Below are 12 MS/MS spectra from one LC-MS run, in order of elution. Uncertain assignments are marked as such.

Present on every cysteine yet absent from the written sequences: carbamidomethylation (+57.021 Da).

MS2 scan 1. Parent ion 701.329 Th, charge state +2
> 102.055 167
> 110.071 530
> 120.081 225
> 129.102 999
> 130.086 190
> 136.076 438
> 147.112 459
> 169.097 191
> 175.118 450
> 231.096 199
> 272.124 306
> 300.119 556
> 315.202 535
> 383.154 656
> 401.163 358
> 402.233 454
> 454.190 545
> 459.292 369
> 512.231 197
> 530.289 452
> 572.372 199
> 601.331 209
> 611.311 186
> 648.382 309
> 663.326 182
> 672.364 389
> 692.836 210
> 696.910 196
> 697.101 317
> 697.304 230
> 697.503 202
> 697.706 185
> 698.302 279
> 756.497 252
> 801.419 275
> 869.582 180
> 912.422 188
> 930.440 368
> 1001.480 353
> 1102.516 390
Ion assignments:
m/z 147.112: y1 +K
m/z 315.202: y3 +PA
m/z 402.233: y4 +S
m/z 530.289: y6 +GA
m/z 601.331: y7 +A
m/z 672.364: y8 +A
m/z 801.419: y9 +E
m/z 930.440: y10 +E
m/z 1001.480: y11 +A
m/z 1102.516: y12 +T
m/z 300.119: b3 +[+27.9949]-GDV
m/z 401.163: b4 +T
m/z 129.102: y1-18
m/z 130.086: y1-17
m/z 383.154: b4-18
m/z 454.190: b5-18
m/z 272.124: a3
m/z 169.097: int(PA)
m/z 102.055: imm E
Shortlist:
1. [+27.9949]-GDVTAEEAAGASPAK, probability 0.90
Formula: C57H92N16O25; Theoretical neutral mass: 1400.6420 Da; Explained intensity: 59%; Protein match: MARCKS-related protein (MARCKSL1, P49006); Precursor neutral mass: 1400.643 Da

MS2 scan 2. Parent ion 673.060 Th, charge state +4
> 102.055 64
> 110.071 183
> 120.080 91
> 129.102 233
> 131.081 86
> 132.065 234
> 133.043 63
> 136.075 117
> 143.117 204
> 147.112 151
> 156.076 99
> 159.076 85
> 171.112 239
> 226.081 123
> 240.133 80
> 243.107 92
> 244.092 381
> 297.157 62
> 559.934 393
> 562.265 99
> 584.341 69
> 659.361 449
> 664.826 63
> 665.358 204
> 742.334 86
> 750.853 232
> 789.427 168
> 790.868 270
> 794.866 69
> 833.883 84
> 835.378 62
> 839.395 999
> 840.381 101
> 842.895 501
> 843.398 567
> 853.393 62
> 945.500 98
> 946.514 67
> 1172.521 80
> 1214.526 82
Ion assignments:
m/z 156.076: y1 +H
m/z 243.107: y2 +S
m/z 750.853: y13(2+)
m/z 842.895: y15(2+) +PS
m/z 562.265: y15(3+)
m/z 171.112: b2 +VA
m/z 742.334: y13-17(2+)
m/z 833.883: y15-18(2+)
m/z 240.133: b3-18
m/z 143.117: a2
m/z 110.071: imm H
m/z 120.080: imm F
m/z 133.043: imm C(cam)
m/z 843.398: y15(2+) M+1
Shortlist:
1. VASASAGSCDVPSPFNHRPGSHLDSH, probability 0.60
Precursor neutral mass: 2688.211 Da

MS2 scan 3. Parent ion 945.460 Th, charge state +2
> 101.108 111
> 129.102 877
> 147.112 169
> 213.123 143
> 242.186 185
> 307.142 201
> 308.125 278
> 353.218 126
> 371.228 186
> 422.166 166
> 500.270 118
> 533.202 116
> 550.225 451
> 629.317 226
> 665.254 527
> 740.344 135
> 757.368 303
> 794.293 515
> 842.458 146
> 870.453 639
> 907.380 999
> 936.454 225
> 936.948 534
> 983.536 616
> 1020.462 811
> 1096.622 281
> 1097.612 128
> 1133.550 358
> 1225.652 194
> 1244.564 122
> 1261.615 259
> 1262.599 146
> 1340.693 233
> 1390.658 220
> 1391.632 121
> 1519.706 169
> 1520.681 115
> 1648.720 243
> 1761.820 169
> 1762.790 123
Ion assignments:
m/z 147.112: y1 +K
m/z 307.142: y2 +C
m/z 422.166: y3 +N[+0.9840]
m/z 550.225: y4 +Q
m/z 665.254: y5 +D
m/z 794.293: y6 +E
m/z 907.380: y7 +L
m/z 1020.462: y8 +I
m/z 1133.550: y9 +I
m/z 1261.615: y10 +Q
m/z 1390.658: y11 +E
m/z 1519.706: y12 +E
m/z 1648.720: y13 +E
m/z 1761.820: y14 +L
m/z 242.186: b2 +KL
m/z 371.228: b3 +E
m/z 500.270: b4 +E
m/z 629.317: b5 +E
m/z 757.368: b6 +Q
m/z 870.453: b7 +I
m/z 983.536: b8 +I
m/z 1096.622: b9 +L
m/z 1225.652: b10 +E
m/z 1340.693: b11 +D
m/z 129.102: y1-18
m/z 533.202: y4-17
m/z 1244.564: y10-17
m/z 353.218: b3-18
m/z 740.344: b6-17
m/z 101.108: a1
m/z 842.458: a7
m/z 936.454: precursor-18(2+)
m/z 936.948: precursor-17(2+)
Shortlist:
1. KLEEEQIILEDQN[+0.9840]CK, probability 0.90
2. KLEEEQIILEDQ[+0.9840]NCK, probability 0.10
Localization is not certain.
Formula: C79H132N20O31S; Theoretical neutral mass: 1888.9088 Da; Explained intensity: 91%; Protein match: Myosin-9 (MYH9, P35579); Precursor neutral mass: 1888.905 Da

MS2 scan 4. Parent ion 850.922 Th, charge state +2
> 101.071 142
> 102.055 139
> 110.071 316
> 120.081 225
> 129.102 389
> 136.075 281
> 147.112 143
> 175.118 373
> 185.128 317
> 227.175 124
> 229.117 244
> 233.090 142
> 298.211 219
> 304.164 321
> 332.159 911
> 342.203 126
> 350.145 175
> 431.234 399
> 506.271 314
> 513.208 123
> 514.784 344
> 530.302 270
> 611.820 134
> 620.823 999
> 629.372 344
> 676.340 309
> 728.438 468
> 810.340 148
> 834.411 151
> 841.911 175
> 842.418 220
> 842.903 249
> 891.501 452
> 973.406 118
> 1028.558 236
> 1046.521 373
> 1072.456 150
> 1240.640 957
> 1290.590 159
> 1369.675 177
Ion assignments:
m/z 175.118: y1 +R
m/z 431.234: y4 +GAQ
m/z 530.302: y5 +V
m/z 629.372: y6 +V
m/z 728.438: y7 +V
m/z 891.501: y8 +Y
m/z 1028.558: y9 +H
m/z 514.784: y9(2+)
m/z 1240.640: y11 +PD
m/z 620.823: y11(2+)
m/z 1369.675: y12 +E
m/z 233.090: b2 +[+27.9949]-GF
m/z 332.159: b3 +V
m/z 810.340: b7
m/z 973.406: b8 +Y
m/z 506.271: y9-17(2+)
m/z 611.820: y11-18(2+)
m/z 676.340: y12-18(2+)
m/z 304.164: a3
m/z 841.911: precursor-18(2+)
m/z 229.117: int(VE)
m/z 298.211: int(VVV)
m/z 350.145: int(PDH)
m/z 513.208: int(PDHY)
m/z 101.071: imm Q
m/z 102.055: imm E
m/z 110.071: imm H
m/z 120.081: imm F
m/z 136.075: imm Y
m/z 842.418: precursor-18(2+) M+1
Shortlist:
1. [+27.9949]-GFVEPDHYVVVGAQR, probability 0.80
Precursor neutral mass: 1699.829 Da

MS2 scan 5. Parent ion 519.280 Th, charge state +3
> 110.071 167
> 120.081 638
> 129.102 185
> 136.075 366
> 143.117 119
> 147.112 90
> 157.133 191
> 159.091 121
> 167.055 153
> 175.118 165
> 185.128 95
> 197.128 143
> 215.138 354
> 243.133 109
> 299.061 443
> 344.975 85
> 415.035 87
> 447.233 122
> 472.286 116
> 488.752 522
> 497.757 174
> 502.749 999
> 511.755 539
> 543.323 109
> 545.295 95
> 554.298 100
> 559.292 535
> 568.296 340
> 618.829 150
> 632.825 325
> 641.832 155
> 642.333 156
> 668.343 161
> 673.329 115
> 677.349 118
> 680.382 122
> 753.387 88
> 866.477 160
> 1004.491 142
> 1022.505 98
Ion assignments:
m/z 243.133: b2 +EL
m/z 1022.505: b8
m/z 511.755: b8(2+)
m/z 568.296: b9(2+) +L
m/z 641.832: b10(2+) +F
m/z 677.349: b11(2+) +A
m/z 185.128: y2-18
m/z 673.329: b5-18
m/z 1004.491: b8-18
m/z 502.749: b8-18(2+)
m/z 559.292: b9-18(2+)
m/z 632.825: b10-18(2+)
m/z 668.343: b11-18(2+)
m/z 215.138: a2
m/z 110.071: imm H
m/z 120.081: imm F
m/z 136.075: imm Y
m/z 642.333: b10(2+) M+1
Shortlist:
1. ELYERPPHLFAIA, probability 0.80
Precursor neutral mass: 1554.818 Da

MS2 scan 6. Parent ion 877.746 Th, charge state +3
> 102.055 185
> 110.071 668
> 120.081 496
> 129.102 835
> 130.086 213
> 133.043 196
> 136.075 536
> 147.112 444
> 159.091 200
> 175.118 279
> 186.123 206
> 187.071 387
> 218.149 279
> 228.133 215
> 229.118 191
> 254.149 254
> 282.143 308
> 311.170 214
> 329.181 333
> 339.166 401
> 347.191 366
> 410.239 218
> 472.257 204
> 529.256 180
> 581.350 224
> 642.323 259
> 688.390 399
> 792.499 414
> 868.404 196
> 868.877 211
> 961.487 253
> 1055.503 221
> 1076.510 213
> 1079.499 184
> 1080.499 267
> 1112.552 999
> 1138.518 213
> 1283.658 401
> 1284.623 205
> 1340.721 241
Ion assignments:
m/z 147.112: y1 +K
m/z 218.149: y2 +A
m/z 347.191: y3 +E
m/z 688.390: y6 +DLI
m/z 187.071: b2 +EG
m/z 129.102: y1-18
m/z 130.086: y1-17
m/z 329.181: y3-18
m/z 282.143: b3-18
m/z 339.166: b4-18
m/z 1080.499: b10-18
m/z 102.055: a1
m/z 228.133: int(GLG)
m/z 229.118: int(EV)
m/z 110.071: imm H
m/z 133.043: imm C(cam)
m/z 136.075: imm Y
Shortlist:
1. EGLGVNEVHYVDN[+0.9840]QDCIDLIEAK, probability 0.35
2. EGLGVNEVHYVDNQ[+0.9840]DCIDLIEAK, probability 0.35
3. EGLGVN[+0.9840]EVHYVDNQDCIDLIEAK, probability 0.10
Localization is not certain.
Precursor neutral mass: 2630.216 Da

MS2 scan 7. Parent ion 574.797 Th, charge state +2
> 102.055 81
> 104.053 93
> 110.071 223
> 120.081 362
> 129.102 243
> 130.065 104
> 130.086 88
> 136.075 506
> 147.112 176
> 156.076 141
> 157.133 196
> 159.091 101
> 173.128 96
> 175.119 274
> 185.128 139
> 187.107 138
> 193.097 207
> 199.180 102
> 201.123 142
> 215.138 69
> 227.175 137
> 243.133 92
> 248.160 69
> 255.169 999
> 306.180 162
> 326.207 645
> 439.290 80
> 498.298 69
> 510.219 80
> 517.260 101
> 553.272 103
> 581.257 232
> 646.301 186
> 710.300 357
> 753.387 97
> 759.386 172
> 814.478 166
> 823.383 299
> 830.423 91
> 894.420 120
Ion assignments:
m/z 147.112: y1 +K
m/z 248.160: y2 +T
m/z 510.219: y4 +DM[+15.9949]
m/z 581.257: y5 +A
m/z 710.300: y6 +E
m/z 823.383: y7 +L
m/z 894.420: y8 +A
m/z 255.169: b2 +[+27.9949]-IL
m/z 326.207: b3 +A
m/z 439.290: b4 +L
m/z 129.102: y1-18
m/z 130.086: y1-17
m/z 517.260: y5-64
m/z 646.301: y6-64
m/z 759.386: y7-64
m/z 830.423: y8-64
m/z 227.175: a2
m/z 157.133: int(LA-28)
m/z 185.128: int(LA)
m/z 215.138: int(LE-28)
m/z 243.133: int(LE)
m/z 102.055: imm E
m/z 104.053: imm M
Shortlist:
1. [+27.9949]-ILALEADM[+15.9949]TK, probability 0.90
Formula: C49H85N11O18S; Theoretical neutral mass: 1147.5795 Da; Explained intensity: 61%; Precursor neutral mass: 1147.579 Da

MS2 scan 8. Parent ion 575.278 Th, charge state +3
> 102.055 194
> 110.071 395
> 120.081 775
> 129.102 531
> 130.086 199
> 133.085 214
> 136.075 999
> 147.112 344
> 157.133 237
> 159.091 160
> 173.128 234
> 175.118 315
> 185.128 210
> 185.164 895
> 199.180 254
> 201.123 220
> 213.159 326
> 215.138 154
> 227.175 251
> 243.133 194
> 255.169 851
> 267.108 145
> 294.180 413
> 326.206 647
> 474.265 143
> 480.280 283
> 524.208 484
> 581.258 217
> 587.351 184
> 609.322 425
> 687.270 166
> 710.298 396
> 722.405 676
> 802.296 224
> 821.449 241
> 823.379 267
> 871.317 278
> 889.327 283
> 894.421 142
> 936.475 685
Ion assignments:
m/z 147.112: y1 +K
m/z 294.180: y2 +F
m/z 480.280: y4 +SV
m/z 609.322: y5 +E
m/z 722.405: y6 +L
m/z 267.108: b2 +HE
m/z 524.208: b4 +QE
m/z 687.270: b5 +Y
m/z 802.296: b6 +D
m/z 889.327: b7 +S
m/z 129.102: y1-18
m/z 130.086: y1-17
m/z 871.317: b7-18
m/z 173.128: int(SL-28)
m/z 199.180: int(LL-28)
m/z 201.123: int(SL)
m/z 215.138: int(LE-28)
m/z 227.175: int(LL)
m/z 243.133: int(LE)
m/z 102.055: imm E
m/z 110.071: imm H
m/z 120.081: imm F
m/z 136.075: imm Y
Shortlist:
1. HEQEYDSLLESVFK, probability 0.99
Formula: C77H114N18O27; Theoretical neutral mass: 1722.8101 Da; Explained intensity: 57%; Protein match: Unconventional myosin-Ie (MYO1E, Q12965); Precursor neutral mass: 1722.812 Da

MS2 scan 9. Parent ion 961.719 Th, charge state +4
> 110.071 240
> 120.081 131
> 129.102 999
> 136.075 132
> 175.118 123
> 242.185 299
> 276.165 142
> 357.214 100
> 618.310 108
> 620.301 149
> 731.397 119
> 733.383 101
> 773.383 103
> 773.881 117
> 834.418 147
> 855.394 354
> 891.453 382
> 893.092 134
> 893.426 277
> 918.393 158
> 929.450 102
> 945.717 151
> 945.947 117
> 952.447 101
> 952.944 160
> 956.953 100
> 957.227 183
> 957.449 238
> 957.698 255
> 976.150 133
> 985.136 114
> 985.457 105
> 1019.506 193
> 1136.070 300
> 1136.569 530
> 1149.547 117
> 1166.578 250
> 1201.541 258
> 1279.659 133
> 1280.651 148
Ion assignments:
m/z 175.118: y1 +R
m/z 276.165: y2 +T
m/z 620.301: y5 +TNE
m/z 733.383: y6 +L
m/z 891.453: y8 +GT
m/z 1019.506: y9 +Q
m/z 1166.578: y10 +F
m/z 1279.659: y11 +I
m/z 773.383: y13(2+) +HE
m/z 1136.070: y19(2+)
m/z 242.185: b2 +LK
m/z 357.214: b3 +N[+0.9840]
m/z 918.393: b8
m/z 1149.547: y10-17
m/z 956.953: precursor-17(4+)
m/z 110.071: imm H
m/z 120.081: imm F
m/z 773.881: y13(2+) M+1
m/z 1136.569: y19(2+) M+1
Shortlist:
1. LKN[+0.9840]GNM[+15.9949]NEPAENNKPELTWVHEIFQGTLTNETR with an M+2 precursor, probability 0.85
Formula: C165H257N47O57S; Theoretical neutral mass: 3840.8377 Da; Explained intensity: 46%; Protein match: Ubiquitin carboxyl-terminal hydrolase 46 (USP46, P62068); Precursor neutral mass: 3842.847 Da (M+2 peak)

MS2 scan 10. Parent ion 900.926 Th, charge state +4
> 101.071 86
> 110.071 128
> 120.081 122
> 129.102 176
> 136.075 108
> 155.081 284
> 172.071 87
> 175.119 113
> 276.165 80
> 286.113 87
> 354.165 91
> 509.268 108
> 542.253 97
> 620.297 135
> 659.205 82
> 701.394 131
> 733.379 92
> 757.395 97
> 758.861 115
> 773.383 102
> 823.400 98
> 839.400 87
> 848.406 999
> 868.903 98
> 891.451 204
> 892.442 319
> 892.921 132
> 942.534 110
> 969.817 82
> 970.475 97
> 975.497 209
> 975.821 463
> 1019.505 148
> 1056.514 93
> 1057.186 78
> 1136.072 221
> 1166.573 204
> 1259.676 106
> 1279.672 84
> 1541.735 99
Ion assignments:
m/z 175.119: y1 +R
m/z 276.165: y2 +T
m/z 620.297: y5 +TNE
m/z 733.379: y6 +L
m/z 891.451: y8 +GT
m/z 1019.505: y9 +Q
m/z 1166.573: y10 +F
m/z 1279.672: y11 +I
m/z 773.383: y13(2+) +HE
m/z 1136.072: y19(2+)
m/z 975.497: y25(3+)
m/z 1056.514: y27(3+) +NE
m/z 172.071: b2 +NG
m/z 286.113: b3 +N
m/z 659.205: b6-17
m/z 101.071: imm Q
m/z 110.071: imm H
m/z 120.081: imm F
Shortlist:
1. NGNM[+15.9949]NEPAENNKPELTWVHEIFQGTLTNETR with an M+1 precursor, probability 0.65
2. NGNM[+15.9949]NEPAEN[+0.9840]NKPELTWVHEIFQGTLTNETR, probability 0.10
3. NGNM[+15.9949]NEPAENN[+0.9840]KPELTWVHEIFQGTLTNETR, probability 0.10
4. NGNM[+15.9949]N[+0.9840]EPAENNKPELTWVHEIFQGTLTNETR, probability 0.10
Either deamidation, or the instrument picked a heavier isotope.
Protein match: Ubiquitin carboxyl-terminal hydrolase 46 (USP46, P62068); Precursor neutral mass: 3599.675 Da (M+1 peak)

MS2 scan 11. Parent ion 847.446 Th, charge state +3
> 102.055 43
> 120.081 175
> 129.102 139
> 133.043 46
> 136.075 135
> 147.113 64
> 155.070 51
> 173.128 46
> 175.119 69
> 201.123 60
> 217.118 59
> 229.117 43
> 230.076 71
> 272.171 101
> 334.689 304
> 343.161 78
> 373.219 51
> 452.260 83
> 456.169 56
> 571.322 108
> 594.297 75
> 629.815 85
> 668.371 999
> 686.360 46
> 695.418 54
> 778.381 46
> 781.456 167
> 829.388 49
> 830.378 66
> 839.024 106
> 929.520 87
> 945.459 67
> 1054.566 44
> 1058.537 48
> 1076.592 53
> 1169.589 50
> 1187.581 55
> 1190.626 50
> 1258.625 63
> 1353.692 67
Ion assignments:
m/z 217.118: y2 +PT
m/z 373.219: y3 +R
m/z 571.322: y5 +PT
m/z 668.371: y6 +P
m/z 334.689: y6(2+)
m/z 781.456: y7 +L
m/z 1054.566: y9 +CI
m/z 1169.589: y10 +D
m/z 945.459: b10
m/z 1058.537: b11 +L
m/z 1187.581: b12 +E
m/z 594.297: b12(2+)
m/z 1258.625: b13 +A
m/z 629.815: b13(2+)
m/z 686.360: b14(2+) +L
m/z 102.055: y1-18
m/z 1353.692: b14-18
m/z 201.123: int(LD-28)
m/z 229.117: int(LD)
m/z 452.260: int(PPTR)
m/z 133.043: imm C(cam)
Shortlist:
1. KDGNASGTTLLEALDCILPPTRPT, probability 0.90
Formula: C108H182N30O38S; Theoretical neutral mass: 2539.2952 Da; Explained intensity: 63%; Precursor neutral mass: 2539.316 Da

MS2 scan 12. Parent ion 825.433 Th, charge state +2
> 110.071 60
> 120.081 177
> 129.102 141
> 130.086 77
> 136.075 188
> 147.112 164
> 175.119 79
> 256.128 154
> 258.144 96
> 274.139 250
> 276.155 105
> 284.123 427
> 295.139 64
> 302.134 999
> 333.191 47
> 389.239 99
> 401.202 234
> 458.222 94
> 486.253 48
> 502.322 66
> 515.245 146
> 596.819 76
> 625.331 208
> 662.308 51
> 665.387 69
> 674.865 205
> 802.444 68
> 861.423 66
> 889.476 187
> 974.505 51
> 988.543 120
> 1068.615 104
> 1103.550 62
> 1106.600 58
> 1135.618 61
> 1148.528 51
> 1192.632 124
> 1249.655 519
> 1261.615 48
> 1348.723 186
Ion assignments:
m/z 147.112: y1 +K
m/z 276.155: y2 +E
m/z 389.239: y3 +L
m/z 502.322: y4 +L
m/z 665.387: y5 +Y
m/z 802.444: y6 +H
m/z 889.476: y7 +S
m/z 988.543: y8 +V
m/z 1135.618: y9 +F
m/z 1192.632: y10 +G
m/z 596.819: y10(2+)
m/z 1249.655: y11 +G
m/z 625.331: y11(2+)
m/z 1348.723: y12 +V
m/z 674.865: y12(2+)
m/z 302.134: b3 +[+27.9949]-SSV
m/z 401.202: b4 +V
m/z 458.222: b5 +G
m/z 515.245: b6 +G
m/z 662.308: b7 +F
m/z 1148.528: b11
m/z 1261.615: b12 +L
m/z 129.102: y1-18
m/z 130.086: y1-17
m/z 258.144: y2-18
m/z 284.123: b3-18
m/z 274.139: a3
m/z 110.071: imm H
m/z 120.081: imm F
m/z 136.075: imm Y
Shortlist:
1. [+27.9949]-SSVVGGFVSHYLLEK, probability 0.90
Formula: C76H116N18O23; Theoretical neutral mass: 1648.8461 Da; Explained intensity: 88%; Protein match: Unconventional myosin-VI (MYO6, Q9UM54); Precursor neutral mass: 1648.851 Da

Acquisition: Species: Homo sapiens. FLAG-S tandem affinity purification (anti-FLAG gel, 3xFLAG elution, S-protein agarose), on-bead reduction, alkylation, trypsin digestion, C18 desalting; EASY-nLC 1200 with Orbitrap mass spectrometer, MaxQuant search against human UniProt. Recorded for this sample: material: cells; treatment: bait: FLAG-S-USP46; extract: tandem affinity purification (anti-FLAG then S-protein). The sample was digested using trypsin. Instrument: Q Exactive (fragmentation by HCD).